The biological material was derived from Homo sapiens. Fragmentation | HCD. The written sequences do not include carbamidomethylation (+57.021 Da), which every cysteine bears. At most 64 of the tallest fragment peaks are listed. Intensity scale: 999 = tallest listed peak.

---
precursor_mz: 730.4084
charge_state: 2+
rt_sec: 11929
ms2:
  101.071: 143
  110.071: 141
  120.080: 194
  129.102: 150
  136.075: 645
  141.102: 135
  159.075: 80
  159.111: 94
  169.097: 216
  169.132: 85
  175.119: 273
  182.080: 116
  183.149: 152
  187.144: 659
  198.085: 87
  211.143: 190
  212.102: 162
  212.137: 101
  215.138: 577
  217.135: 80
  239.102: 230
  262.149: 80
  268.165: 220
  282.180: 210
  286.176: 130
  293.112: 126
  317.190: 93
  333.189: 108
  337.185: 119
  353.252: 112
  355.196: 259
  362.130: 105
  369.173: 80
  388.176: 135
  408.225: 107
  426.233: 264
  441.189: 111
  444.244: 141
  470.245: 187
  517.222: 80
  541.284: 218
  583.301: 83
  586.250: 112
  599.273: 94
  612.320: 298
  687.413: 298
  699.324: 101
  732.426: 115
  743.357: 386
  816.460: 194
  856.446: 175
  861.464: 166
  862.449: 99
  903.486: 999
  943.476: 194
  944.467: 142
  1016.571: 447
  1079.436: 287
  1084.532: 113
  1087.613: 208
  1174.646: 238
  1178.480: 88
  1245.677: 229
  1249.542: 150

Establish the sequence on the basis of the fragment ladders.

Since the precursor at m/z 730.4084 has charge 2+, its neutral mass is 1458.802 Da.

The y ladder begins at 19.018 (water plus a proton) and is read from the C-terminus:
y1 175.119: +156.101 = R
y3 317.190: +142.071 = a gap consistent with A + A
y? 687.413: +370.223 = an unresolved gap
y? 816.460: +129.047 = E
y? 903.486: +87.026 = S
y? 1016.571: +113.085 = L/I
y? 1087.613: +71.042 = A
y? 1174.646: +87.033 = S
y? 1245.677: +71.031 = A
Step from the final y ion to the whole peptide (MH+): 214.13 = possibly L/I + T (order not shown)

b series from the N-terminal end, starting value H+ (1.007):
b2 215.138: +214.131 = possibly L/I + T (order not shown)
b3 286.176: +71.038 = A
b5 444.244: +158.068 = possibly A + S, or G + T (order not shown)

These steps get as far as [214.131 Da]ASALSE[370.223 Da][142.071 Da]R, leaving the gaps open. Mass does not tell L from I, so L stands for either.

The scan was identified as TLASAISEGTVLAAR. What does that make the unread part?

214.131 Da is TL, whose residues add up to 214.132.
370.223 Da is GTVL, whose residues add up to 370.222.
142.071 Da is AA, whose residues add up to 142.074.
Whole peptide: calculated 1458.804 Da, measured 1458.802.

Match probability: 99%
Peak labels: 159.075 internal AS; 175.119 y1+; 187.144 a2+; 215.138 b2+; 268.165 b3-H2O+; 286.176 b3+; 317.190 y3+; 355.196 b4-H2O+; 426.233 b5-H2O+; 444.244 b5+; 687.413 y7+; 816.460 y8+; 903.486 y9+; 1016.571 y10+; 1087.613 y11+; 1174.646 y12+; 1245.677 y13+